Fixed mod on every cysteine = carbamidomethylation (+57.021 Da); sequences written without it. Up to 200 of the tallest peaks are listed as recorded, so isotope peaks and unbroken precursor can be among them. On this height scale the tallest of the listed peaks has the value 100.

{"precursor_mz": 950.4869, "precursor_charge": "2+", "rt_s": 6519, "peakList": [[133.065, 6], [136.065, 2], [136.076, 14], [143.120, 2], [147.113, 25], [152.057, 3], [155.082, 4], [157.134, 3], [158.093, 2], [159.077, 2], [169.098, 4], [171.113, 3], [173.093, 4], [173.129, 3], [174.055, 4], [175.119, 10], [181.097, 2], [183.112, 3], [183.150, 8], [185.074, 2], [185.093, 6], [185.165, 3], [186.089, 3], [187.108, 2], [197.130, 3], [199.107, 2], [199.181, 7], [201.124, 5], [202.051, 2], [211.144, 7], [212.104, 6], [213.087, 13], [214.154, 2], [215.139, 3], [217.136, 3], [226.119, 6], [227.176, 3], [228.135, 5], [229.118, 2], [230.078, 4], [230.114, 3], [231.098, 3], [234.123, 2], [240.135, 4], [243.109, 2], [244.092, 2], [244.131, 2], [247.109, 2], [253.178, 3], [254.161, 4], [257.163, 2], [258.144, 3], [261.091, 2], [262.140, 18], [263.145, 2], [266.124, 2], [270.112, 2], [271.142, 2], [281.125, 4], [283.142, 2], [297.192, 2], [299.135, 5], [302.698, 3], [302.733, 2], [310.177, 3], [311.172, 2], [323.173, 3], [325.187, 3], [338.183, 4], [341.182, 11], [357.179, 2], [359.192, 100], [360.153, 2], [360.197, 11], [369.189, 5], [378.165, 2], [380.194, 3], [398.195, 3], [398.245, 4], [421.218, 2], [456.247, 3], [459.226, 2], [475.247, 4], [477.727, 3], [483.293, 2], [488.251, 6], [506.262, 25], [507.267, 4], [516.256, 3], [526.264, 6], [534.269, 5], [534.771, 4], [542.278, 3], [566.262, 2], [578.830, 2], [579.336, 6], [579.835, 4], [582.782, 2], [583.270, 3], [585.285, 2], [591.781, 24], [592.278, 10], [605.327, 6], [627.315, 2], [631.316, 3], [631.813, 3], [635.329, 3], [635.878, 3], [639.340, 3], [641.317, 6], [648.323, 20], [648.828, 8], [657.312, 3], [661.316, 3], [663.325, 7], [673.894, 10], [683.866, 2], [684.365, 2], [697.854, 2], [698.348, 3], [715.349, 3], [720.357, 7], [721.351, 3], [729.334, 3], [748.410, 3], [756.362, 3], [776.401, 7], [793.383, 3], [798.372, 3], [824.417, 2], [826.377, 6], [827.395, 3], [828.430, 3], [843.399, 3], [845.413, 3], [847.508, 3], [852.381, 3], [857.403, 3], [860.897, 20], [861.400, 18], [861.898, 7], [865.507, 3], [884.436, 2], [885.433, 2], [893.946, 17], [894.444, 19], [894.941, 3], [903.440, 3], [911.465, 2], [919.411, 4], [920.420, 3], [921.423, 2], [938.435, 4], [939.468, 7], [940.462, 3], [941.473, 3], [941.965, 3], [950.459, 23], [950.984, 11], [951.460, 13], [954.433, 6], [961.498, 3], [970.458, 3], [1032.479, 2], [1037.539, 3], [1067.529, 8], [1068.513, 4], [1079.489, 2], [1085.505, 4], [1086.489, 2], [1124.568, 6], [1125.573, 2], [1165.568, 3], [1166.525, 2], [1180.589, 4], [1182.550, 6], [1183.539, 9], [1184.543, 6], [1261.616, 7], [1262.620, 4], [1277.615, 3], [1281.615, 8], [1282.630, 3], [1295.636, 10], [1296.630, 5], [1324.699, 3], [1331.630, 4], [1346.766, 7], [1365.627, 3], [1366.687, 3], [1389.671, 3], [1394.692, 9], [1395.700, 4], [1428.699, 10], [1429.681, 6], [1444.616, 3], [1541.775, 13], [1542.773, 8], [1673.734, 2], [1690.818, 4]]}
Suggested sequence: IPGGSVQHYQIDVFPDK (99%)
Modified residues: none | Formula: C87H130N22O26 | Calculated monoisotopic mass: 1898.9527 Da | Precursor mass error: +3.5 ppm | Matched intensity: 48% | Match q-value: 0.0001
Peaks accounted for: 136.076: immonium Y | 147.113: y1 | 155.082: int PG | 169.098: int SV-H2O | 183.150: a2 | 185.093: int PD-CO | 187.108: int SV | 201.124: int ID-CO | 211.144: b2 | 212.104: int PGG | 213.087: int PD | 228.135: int VQ | 229.118: int ID | 244.131: y2-H2O | 262.140: y2 | 263.145: y2 M+1 | 266.124: int QH | 297.192: a4 | 299.135: int PGGS | 325.187: b4 | 341.182: y3-H2O | 357.179: int QID | 359.192: y3 | 360.153: int FPD | 360.197: y3 M+1 | 380.194: b8-NH3++ | 456.247: int QIDV | 459.226: int DVFP | 488.251: y4-H2O | 506.262: y4 | 507.267: y4 M+1 | 526.264: int PGGSVQ | 534.269: b10++ | 534.771: b10++ M+1 | 605.327: y5 | 631.316: y10++ | 631.813: y10++ M+1 | 639.340: b7 | 648.323: b12++ | 648.828: b12++ M+1 | 697.854: b13++ | 720.357: y6 | 748.410: a8 | 776.401: b8 | 845.413: y15++ | 885.433: y16-NH3++ | 893.946: y16++ | 894.444: y16++ M+1 | 894.941: y16++ M+2 | 939.468: b9 | 941.473: precursor-H2O++ | 961.498: y8 | 1067.529: b10 | 1124.568: y9 | 1125.573: y9 M+1 | 1261.616: y10 | 1262.620: y10 M+1 | 1277.615: b12-H2O | 1295.636: b12 | 1296.630: b12 M+1 | 1389.671: y11 | 1394.692: b13 | 1395.700: b13 M+1 | 1541.775: b14 | 1542.773: b14 M+1

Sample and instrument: The study's record names Caenorhabditis elegans and Homo sapiens. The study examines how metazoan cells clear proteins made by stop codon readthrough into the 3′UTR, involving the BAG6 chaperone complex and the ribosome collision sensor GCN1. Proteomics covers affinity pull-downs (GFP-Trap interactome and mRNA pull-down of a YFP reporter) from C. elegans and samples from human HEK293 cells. Proteolytic enzyme: trypsin. Spectra were recorded on Q Exactive HF using HCD fragmentation.